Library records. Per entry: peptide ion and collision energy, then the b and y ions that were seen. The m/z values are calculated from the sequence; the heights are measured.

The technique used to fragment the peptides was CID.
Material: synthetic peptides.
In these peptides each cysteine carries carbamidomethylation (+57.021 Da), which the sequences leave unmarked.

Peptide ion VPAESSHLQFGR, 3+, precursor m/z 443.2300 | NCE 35
197.13 <10> [b2] 310.68 <5> [y5 2+] 379.21 <10> [y3] 466.24 <10> [y8 2+] 507.27 <10> [y4]
530.76 <14> [y9 2+] 566.28 <67> [y10 2+] 614.81 <100> [y11 2+]

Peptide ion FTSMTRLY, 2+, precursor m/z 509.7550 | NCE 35
182.08 <10> [y1] 249.12 <33> [b2] 295.17 <7> [y2] 336.16 <2> [b3] 362.68 <1> [b6 2+]
385.70 <3> [y6 2+] 419.22 <7> [b7 2+] 436.22 <2> [y7 2+] 451.27 <9> [y3] 467.20 <3> [b4]
552.31 <19> [y4] 568.24 <1> [b5] 683.35 <13> [y5] 724.34 <10> [b6] 770.39 <100> [y6]
837.43 <25> [b7] 871.43 <5> [y7]

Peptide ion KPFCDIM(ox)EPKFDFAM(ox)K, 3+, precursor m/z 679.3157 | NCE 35
226.15 <10> [b2] 500.25 <48> [y8 2+] 512.25 <29> [y4] 627.28 <10> [y5] 631.80 <5> [b10 2+]
638.29 <5> [y10 2+] 648.28 <19> [b5] 694.83 <29> [y11 2+] 752.35 <5> [y12 2+] 761.37 <5> [b6]
762.85 <62> [b12 2+] 774.35 <14> [y6] 832.36 <38> [y13 2+] 836.38 <10> [b13 2+] 871.90 <29> [b14 2+]
905.90 <57> [y14 2+] 945.42 <29> [b15 2+] 954.42 <100> [y15 2+] 999.50 <10> [y8] 1037.44 <29> [b8]

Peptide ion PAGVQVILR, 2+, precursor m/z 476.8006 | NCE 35
169.10 <17> [b2] 175.12 <8> [y1] 226.12 <19> [b3] 288.20 <11> [y2] 325.19 <25> [b4]
401.29 <21> [y3] 428.27 <3> [y8 2+] 453.25 <10> [b5] 500.36 <30> [y4] 552.31 <10> [b6]
628.41 <93> [y5] 665.40 <6> [b7] 727.48 <9> [y6] 778.48 <5> [b8] 784.50 <100> [y7]
855.54 <33> [y8]

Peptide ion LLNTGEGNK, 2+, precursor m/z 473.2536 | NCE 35
227.18 <26> [b2] 318.18 <3> [y3] 341.22 <6> [b3] 360.17 <3> [y7 2+] 416.71 <3> [y8 2+]
442.27 <8> [b4] 447.22 <4> [y4] 504.24 <12> [y5] 605.29 <14> [y6] 628.33 <3> [b6]
719.33 <100> [y7] 799.39 <1> [b8] 832.42 <5> [y8]

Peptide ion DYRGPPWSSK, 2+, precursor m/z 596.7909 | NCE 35
234.14 <3> [y2] 321.18 <5> [y3] 435.20 <3> [b3] 436.71 <1> [b7 2+] 457.75 <2> [y8 2+]
492.22 <2> [b4] 539.28 <100> [y9 2+] 589.27 <1> [b5] 701.36 <2> [y6] 758.38 <7> [y7]
872.40 <8> [b7] 959.44 <6> [b8] 1046.47 <5> [b9]

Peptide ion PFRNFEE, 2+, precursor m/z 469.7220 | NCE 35
148.06 <8> [y1] 245.13 <4> [b2] 258.14 <2> [b4 2+] 277.10 <6> [y2] 331.67 <6> [b5 2+]
347.66 <1> [y5 2+] 396.20 <100> [b6 2+] 401.23 <6> [b3] 421.20 <2> [y6 2+] 424.17 <4> [y3]
515.27 <4> [b4] 538.21 <2> [y4] 662.34 <15> [b5] 694.32 <15> [y5] 791.38 <31> [b6]
841.38 <10> [y6]

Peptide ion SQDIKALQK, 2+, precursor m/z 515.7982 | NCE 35
147.11 <1> [y1] 216.10 <28> [b2] 275.17 <5> [y2] 331.12 <44> [b3] 350.74 <5> [y6 2+]
378.72 <2> [b7 2+] 388.26 <15> [y3] 408.25 <27> [y7 2+] 442.75 <7> [b8 2+] 444.21 <14> [b4]
459.29 <38> [y4] 472.28 <8> [y8 2+] 572.30 <3> [b5] 587.39 <49> [y5] 643.34 <12> [b6]
700.47 <45> [y6] 756.43 <19> [b7] 815.50 <100> [y7] 884.48 <26> [b8]

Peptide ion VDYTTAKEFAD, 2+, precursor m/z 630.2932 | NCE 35
205.08 <9> [y2] 215.10 <9> [b2] 305.15 <1> [y5 2+] 352.15 <6> [y3] 378.17 <12> [b3]
441.71 <5> [y8 2+] 454.72 <4> [b8 2+] 479.21 <22> [b4] 481.19 <13> [y4] 523.25 <33> [y9 2+]
528.26 <12> [b9 2+] 563.77 <100> [b10 2+] 580.26 <14> [b5] 609.29 <48> [y5] 651.30 <19> [b6]
680.33 <60> [y6] 779.39 <8> [b7] 781.37 <67> [y7] 882.42 <52> [y8] 908.44 <15> [b8]
1045.48 <35> [y9] 1055.50 <52> [b9] 1126.54 <20> [b10] 1160.51 <5> [y10]